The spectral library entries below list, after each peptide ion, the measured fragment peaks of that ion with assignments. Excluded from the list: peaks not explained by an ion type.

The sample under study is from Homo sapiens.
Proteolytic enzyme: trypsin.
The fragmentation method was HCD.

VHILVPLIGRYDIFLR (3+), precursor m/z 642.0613
mz[110.072]=19 immonium H
mz[120.082]=6 immonium F
mz[175.120]=12 y1
mz[199.182]=4 int(IL-CO)
mz[209.141]=12 a2
mz[223.157]=11 int(HI-CO)
mz[227.177]=8 int(IL)
mz[233.166]=5 int(IF-CO)
mz[237.136]=78 b2
mz[251.152]=10 int(HI)
mz[261.161]=2 int(IF)
mz[271.179]=1 y2-NH3
mz[288.204]=2 y2
mz[332.210]=2 b3-H2O
mz[350.221]=28 b3
mz[364.236]=2 int(HIL)
mz[463.305]=8 b4
mz[548.359]=24 y4
mz[562.376]=4 b5
mz[609.037]=20 y15³⁺
mz[663.390]=2 y5
mz[673.387]=6 y11-NH3²⁺
mz[681.901]=34 y11²⁺
mz[731.436]=19 y12²⁺
mz[787.979]=83 y13²⁺
mz[826.452]=2 y6
mz[844.521]=100 y14²⁺
mz[1135.640]=3 y9-NH3
mz[1345.781]=5 y11-NH3
mz[1362.808]=2 y11
Confidence: very high, 99%